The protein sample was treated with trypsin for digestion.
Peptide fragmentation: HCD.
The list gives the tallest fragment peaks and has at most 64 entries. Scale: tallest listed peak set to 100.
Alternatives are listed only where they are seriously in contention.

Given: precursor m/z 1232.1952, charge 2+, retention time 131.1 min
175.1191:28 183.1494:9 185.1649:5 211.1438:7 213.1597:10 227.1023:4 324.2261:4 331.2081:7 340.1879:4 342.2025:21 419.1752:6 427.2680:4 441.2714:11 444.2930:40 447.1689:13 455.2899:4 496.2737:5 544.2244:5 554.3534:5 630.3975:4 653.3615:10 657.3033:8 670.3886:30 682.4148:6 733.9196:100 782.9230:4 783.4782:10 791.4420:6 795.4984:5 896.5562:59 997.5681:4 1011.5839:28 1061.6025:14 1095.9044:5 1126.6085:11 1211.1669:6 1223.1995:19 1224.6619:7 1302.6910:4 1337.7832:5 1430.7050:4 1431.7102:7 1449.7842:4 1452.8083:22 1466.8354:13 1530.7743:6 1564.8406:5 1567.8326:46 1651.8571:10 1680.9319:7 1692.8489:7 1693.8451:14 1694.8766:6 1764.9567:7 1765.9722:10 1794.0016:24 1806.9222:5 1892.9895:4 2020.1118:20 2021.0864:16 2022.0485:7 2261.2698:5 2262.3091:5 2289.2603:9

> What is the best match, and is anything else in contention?
VLEVLQLSDALRDDILPELGVR, probability 0.99

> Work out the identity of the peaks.
y1 175.12
internal-LP-CO 183.15
a2 185.16
internal-LP 211.14
b2 213.16
internal-PE 227.10
internal-ILP 324.23
y3 331.21
internal-LPE 340.19
b3 342.20
y4-NH3 427.27
b4 441.27
y4 444.29
internal-LEVL 455.29
internal-PELGV 496.27
b5 554.35
y6-NH3 653.36
y6 670.39
b6 682.41
y13^2 733.92
y14-NH3^2 782.92
y7 783.48
b7 795.50
y8 896.56
y9 1011.58
y19^2 1061.60
y10 1126.61
parent-H2O^2 1223.20
b12 1337.78
b13 1452.81
y13 1466.84
y14-NH3 1564.84
b14 1567.83
y15-NH3 1651.86
b15 1680.93
y16-NH3 1764.96
y16-NH3+i 1765.97
b16 1794.00
b18 2020.11
a21 2261.27
b21 2289.26

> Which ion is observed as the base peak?
That's y13^2 at m/z 733.9196, in other words the last 13 residues (ALRDDILPELGVR), charge 2+.

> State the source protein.
Cysteine--tRNA ligase, cytoplasmic (Cars1, Q9ER72), residues 690 to 711.